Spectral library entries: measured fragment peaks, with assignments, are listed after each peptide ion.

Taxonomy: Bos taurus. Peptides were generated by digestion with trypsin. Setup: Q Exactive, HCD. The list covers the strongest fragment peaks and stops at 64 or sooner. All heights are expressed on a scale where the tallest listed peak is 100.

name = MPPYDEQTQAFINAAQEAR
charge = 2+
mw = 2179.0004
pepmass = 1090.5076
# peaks
160.713 <7>
181.097 <10>
186.077 <8>
201.105 <19> a2
204.088 <13>
216.343 <89>
229.100 <21> b2
246.156 <12> y2
277.106 <8>
292.367 <9>
304.005 <20>
326.151 <8> b3
384.472 <9>
473.200 <19> PPYD internal
489.223 <8> b4
574.293 <13> y5
604.240 <15> b5
628.563 <9>
645.328 <14> y6
712.334 <12>
759.377 <39> y7
760.371 <10>
772.327 <10>
861.357 <14> b7
872.455 <22> y8
879.412 <10>
976.462 <12> y17^2+
1016.977 <9>
1019.530 <36> y9
1020.509 <10>
1024.986 <100> y18^2+
1058.037 <17>
1072.495 <26>
1081.518 <14> precursor-H2O^2+
1082.493 <19>
1161.500 <10> b10
1218.622 <23> y11
1319.649 <37> y12
1320.678 <11>
1421.676 <11>
1447.722 <11> y13
1576.755 <18> y14
1854.848 <15> y16
1951.929 <54> y17
END
Assignment confidence: 99%